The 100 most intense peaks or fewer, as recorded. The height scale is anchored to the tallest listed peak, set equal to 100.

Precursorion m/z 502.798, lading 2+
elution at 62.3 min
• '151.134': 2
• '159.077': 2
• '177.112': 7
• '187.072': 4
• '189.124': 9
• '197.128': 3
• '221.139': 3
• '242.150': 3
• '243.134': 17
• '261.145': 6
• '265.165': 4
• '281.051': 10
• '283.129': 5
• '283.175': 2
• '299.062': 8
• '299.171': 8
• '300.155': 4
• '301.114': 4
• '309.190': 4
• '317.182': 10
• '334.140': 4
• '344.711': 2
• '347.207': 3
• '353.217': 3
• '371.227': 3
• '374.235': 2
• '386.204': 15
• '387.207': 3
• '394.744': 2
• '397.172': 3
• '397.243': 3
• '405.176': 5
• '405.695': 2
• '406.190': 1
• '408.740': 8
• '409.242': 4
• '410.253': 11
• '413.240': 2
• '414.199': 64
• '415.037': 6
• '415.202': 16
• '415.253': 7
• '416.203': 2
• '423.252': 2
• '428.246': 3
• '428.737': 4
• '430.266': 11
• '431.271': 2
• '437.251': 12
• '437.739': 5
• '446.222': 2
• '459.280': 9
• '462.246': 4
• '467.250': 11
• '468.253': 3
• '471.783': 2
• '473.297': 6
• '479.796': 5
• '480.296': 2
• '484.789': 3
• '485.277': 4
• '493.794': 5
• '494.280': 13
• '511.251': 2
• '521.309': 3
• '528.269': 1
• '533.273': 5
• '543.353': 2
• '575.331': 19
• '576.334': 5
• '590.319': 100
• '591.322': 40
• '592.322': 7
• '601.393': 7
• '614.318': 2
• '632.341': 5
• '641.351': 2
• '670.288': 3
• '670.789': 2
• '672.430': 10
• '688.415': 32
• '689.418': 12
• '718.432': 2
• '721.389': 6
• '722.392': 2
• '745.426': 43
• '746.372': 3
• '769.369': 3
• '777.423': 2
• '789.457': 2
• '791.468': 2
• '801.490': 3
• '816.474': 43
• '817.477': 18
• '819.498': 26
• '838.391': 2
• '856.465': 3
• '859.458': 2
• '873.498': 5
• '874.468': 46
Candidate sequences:
  GRTFLLQGL: 99%
Mods: none; Chemical formula: C46H77N13O12; Calculated monoisotopic mass: 1003.5815 Da; Intensity explained: 28%; Cleavages seen: 6 of 8; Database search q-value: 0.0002; From protein: Elongation factor Tu, mitochondrial (TUFM, P49411); Organism: Homo sapiens; Order not fixed by the main ion series: G1-R2, T3-F4
Marked peaks: 189.124 -> y2, 317.182 -> y3, 430.266 -> y4, 543.353 -> y5, 791.468 -> y7, 462.246 -> b4, 575.331 -> b5, 688.415 -> b6, 344.711 -> b6^2, 816.474 -> b7, 408.740 -> b7^2, 873.498 -> b8, 437.251 -> b8^2, 299.171 -> y3-H2O, 300.155 -> y3-NH3, 413.240 -> y4-NH3, 856.465 -> b8-NH3, 428.246 -> b8-H2O^2, 428.737 -> b8-NH3^2, 493.794 -> precursor-H2O^2, 494.280 -> precursor-NH3^2, 409.242 -> b7^2 isotope, 431.271 -> y4 isotope, 576.334 -> b5 isotope, 689.418 -> b6 isotope, 817.477 -> b7 isotope
Likely interfering peptide: GENLPPLTY, charge 2, m/z 502.26; its peaks: 187.072 -> b2, 283.129 -> y2, 301.114 -> b3, 414.199 -> b4, 511.251 -> b5, 590.319 -> y5, 721.389 -> b7

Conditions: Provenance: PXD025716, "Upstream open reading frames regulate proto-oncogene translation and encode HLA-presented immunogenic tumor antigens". The material is from Homo sapiens. Sample conditions: material: CD34-enriched hematopoietic progenitor cells from mobilized blood; clinical group: benign (no hematological malignancy); extract: HLA class I peptides (W6/32 immunoaffinity); method: nano-LC-MS/MS, Orbitrap Fusion Lumos, CID, positive. A protease was not used on the sample before the peptides were measured. Fragmentation used: CID.